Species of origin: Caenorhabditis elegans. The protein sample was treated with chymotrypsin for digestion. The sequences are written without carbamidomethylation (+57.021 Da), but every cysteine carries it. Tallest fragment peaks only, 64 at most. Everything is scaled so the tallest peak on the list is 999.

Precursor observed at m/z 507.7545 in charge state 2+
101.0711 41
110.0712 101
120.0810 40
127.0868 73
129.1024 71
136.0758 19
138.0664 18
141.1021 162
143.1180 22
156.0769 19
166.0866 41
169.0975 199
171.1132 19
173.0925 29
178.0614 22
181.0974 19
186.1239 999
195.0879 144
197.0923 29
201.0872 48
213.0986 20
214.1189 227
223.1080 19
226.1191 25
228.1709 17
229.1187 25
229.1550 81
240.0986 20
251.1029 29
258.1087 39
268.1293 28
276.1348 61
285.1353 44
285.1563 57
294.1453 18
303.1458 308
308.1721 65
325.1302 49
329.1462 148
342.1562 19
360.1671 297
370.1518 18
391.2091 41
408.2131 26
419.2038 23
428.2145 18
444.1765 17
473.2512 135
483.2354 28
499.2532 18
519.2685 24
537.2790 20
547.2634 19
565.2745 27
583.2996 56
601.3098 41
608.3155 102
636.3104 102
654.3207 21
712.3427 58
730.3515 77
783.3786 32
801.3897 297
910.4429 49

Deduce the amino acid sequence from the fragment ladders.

A precursor at m/z 507.7545 with charge 2+ means a neutral mass of 1013.494 Da.

y ladder as read from the C-terminus, with water plus a proton (19.018) as the base:
y1 166.0866: +147.0688 = F
y2 303.1458: +137.0592 = H
y3 360.1671: +57.0213 = G
y4 473.2512: +113.0841 = L/I
y5 601.3098: +128.0586 = Q
y6 730.3515: +129.0417 = E
y7 801.3897: +71.0382 = A
Between the last y ion and the whole peptide (MH+): 213.11 = a gap (could be G + R, or N + V, in either order)

Start at 1.007 (a proton) and follow the b series from the N-terminus:
b2 214.1189: +213.1116 = a gap (could be G + R, or N + V, in either order)
b3 285.1563: +71.0374 = A

The steps fix <gap 213.1116>AEQLGHF, where a mass stands for residues that they leave open. I and L are not distinguished.

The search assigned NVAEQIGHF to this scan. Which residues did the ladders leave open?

NV accounts for the 213.1116 gap (calc. 213.111).
Total: 1013.493 Da calculated, 1013.494 Da from the precursor.

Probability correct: 0.99
Peak assignments: {"a2": 186.12, "y2": 303.15, "y3": 360.17, "y7": 801.39, "b2": 214.12, "int AEQ": 329.15, "int GH": 195.09, "y4": 473.25, "H immonium": 110.07, "y6": 730.35, "int IGH": 308.17, "y6-H2O": 712.34, "b3": 285.16, "int AE": 201.09, "y2-H2O": 285.14, "Q immonium": 101.07, "y1": 166.09, "y5": 601.31, "F immonium": 120.08, "int EQ": 258.11, "y7-H2O": 783.38, "int AE-CO": 173.09, "b2-NH3": 197.09, "b3-NH3": 268.13, "int VA-CO": 143.12, "int EQ-H2O": 240.10, "int VA": 171.11, "y3-H2O": 342.16, "int VAEQ": 428.21}